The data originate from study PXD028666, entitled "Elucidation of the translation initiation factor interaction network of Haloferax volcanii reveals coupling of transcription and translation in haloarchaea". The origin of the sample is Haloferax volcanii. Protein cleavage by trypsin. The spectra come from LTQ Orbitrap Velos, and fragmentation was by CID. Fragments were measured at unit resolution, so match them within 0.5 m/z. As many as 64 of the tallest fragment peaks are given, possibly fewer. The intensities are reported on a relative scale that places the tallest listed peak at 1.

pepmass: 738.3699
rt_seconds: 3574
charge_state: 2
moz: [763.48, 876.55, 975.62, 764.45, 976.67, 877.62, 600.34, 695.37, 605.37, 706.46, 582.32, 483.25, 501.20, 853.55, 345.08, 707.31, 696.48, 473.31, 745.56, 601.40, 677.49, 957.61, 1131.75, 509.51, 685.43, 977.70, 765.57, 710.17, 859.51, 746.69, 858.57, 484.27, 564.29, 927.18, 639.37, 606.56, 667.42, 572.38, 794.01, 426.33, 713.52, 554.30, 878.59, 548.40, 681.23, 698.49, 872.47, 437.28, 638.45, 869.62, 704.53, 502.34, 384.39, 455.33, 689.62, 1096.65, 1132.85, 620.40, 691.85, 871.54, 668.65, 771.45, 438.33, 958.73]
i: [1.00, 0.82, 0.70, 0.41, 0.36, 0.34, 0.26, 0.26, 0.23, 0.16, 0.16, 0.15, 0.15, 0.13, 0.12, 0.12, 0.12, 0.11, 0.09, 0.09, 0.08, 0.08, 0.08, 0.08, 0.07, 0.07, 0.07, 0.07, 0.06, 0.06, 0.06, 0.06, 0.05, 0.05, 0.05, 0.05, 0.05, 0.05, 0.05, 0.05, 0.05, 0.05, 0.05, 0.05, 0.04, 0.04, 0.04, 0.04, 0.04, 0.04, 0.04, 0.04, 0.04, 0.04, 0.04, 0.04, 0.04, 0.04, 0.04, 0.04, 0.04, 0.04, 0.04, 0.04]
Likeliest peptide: N[Deamidated]GGDGVVLGTGSVSGAK 90%
Chemical formula: C60H102N18O25
Calculated monoisotopic mass: 1474.7264 Da
Share of listed intensity explained: 79%
Cleavages seen: 7 of 16
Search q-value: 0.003
Order not fixed by the main ion series: N1-D4, G5-V6, S12-K17
Peaks accounted for: y6 at 548.40, y7 at 605.37, y8 at 706.46, y9 at 763.48, y10 at 876.55, y11 at 975.62, y13 at 1131.75, b4 at 345.08, b6 at 501.20, b7 at 600.34, b8 at 713.52, b10 at 871.54, y10-18 at 858.57, y10-17 at 859.51, y11-18 at 957.61, b6-18 at 483.25, b7-18 at 582.32, b8-18 at 695.37, b10-18 at 853.55, b13-18 at 1096.65, a6 at 473.31, a7 at 572.38, a8 at 685.43, b6 isotope at 502.34, b7 isotope at 601.40, y7 isotope at 606.56, b8-18 isotope at 696.48, y9 isotope at 764.45, y10 isotope at 877.62, y11-18 isotope at 958.73, y11 isotope at 976.67, y13 isotope at 1132.85